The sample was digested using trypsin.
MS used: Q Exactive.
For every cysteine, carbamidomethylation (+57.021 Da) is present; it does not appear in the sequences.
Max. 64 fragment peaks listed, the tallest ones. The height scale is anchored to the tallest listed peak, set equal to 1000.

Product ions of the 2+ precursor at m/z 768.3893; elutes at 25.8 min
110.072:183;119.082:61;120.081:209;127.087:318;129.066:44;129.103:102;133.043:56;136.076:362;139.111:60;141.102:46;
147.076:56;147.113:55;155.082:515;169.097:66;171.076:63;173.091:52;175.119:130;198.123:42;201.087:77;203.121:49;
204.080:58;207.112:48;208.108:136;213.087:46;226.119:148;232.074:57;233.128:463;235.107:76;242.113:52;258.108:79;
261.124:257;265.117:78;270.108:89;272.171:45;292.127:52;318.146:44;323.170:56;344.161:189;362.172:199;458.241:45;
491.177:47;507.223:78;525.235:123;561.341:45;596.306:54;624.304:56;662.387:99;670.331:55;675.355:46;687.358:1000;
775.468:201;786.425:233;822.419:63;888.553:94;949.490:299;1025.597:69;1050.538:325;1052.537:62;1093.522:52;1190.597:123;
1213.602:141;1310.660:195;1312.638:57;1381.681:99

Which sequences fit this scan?
GPAPYTYVPFGGGPR (very strong)

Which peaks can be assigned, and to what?
120.081 imm(F), 127.087 a2, 136.076 imm(Y), 141.102 int. PA-CO, 155.082 b2, 169.097 int. PA, 175.119 y1, 198.123 a3, 208.108 b3-H2O, 226.119 b3, 233.128 int. PY-CO, 261.124 int. PY, 265.117 int. YT, 272.171 y2, 323.170 b4, 344.161 int. PYT-H2O, 362.172 int. PYT, 525.235 int. PYTY, 624.304 int. PYTYV, 670.331 y7-NH3, 687.358 y7, 786.425 y8, 949.490 y9, 1050.538 y10, 1213.602 y11, 1310.660 y12, 1381.681 y13

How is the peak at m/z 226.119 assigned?
m/z 226.119 is labelled b3, which refers to the first 3 residues (GPA), charge 1+.

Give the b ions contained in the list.
b2, b3 and b4.

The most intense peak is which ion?
The ion at m/z 687.358 is y7, corresponding to the last 7 residues (PFGGGPR), charge 1+.